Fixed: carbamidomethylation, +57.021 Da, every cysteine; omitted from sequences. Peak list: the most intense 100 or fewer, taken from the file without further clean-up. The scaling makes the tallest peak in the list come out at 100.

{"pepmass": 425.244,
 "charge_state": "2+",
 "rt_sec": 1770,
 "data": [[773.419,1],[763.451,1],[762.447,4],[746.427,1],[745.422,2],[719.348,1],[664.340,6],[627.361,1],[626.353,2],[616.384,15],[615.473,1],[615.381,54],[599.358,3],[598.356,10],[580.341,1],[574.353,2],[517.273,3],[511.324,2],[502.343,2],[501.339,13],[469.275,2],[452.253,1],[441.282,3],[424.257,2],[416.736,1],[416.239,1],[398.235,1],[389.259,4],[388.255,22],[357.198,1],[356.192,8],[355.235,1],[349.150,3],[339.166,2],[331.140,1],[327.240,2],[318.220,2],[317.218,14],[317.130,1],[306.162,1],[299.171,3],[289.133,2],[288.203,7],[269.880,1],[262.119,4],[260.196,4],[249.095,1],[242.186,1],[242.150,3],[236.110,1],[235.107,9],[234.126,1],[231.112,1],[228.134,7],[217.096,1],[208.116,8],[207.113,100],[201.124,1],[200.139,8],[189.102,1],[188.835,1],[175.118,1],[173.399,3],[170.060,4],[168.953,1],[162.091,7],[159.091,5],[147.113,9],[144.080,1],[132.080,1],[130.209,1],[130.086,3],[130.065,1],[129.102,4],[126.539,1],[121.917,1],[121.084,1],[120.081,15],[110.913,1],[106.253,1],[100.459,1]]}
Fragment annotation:
ion	m/z
y1	147.11
y2	260.20
y3	317.22
y4	388.26
y5	501.34
y6	615.38
y7	762.45
b2	235.11
b3	349.15
y1-H2O	129.10
y1-NH3	130.09
y2-H2O	242.19
y6-NH3	598.36
y7-NH3	745.42
b2-H2O	217.10
b3-H2O	331.14
a2	207.11
parent-H2O++	416.24
parent-NH3++	416.74
int NI-CO	200.14
int NI	228.13
int IAG	242.15
int FN	262.12
int NIA	299.17
int IAGL	355.24
int NIAG	356.19
imm. F	120.08
imm. F M+1	121.08
a2 M+1	208.12
b2 M+1	236.11
y3 M+1	318.22
int NIAG M+1	357.20
y4 M+1	389.26
y5 M+1	502.34
y6-NH3 M+1	599.36
y6 M+1	616.38
y7-NH3 M+1	746.43
y7 M+1	763.45
Peptide call: SFNIAGLK (secure)
PTMs: none | Chemical formula: C39H64N10O11 | Monoisotopic mass: 848.4756 Da | Cleavages seen: 7 of 7 | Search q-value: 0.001 | Protein match: cysteine-S-conjugate beta-lyase (patB, A0A0D8FX10)

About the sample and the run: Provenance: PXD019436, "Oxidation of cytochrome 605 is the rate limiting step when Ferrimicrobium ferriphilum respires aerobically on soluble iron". Source species: Ferrimicrobium acidiphilum DSM 19497. Experimental condition: run type: fraction series; strain: DSM 19497; material: cells; fraction: basic reverse phase fraction 10. For digestion, trypsin was used. Measured on Orbitrap Fusion (HCD).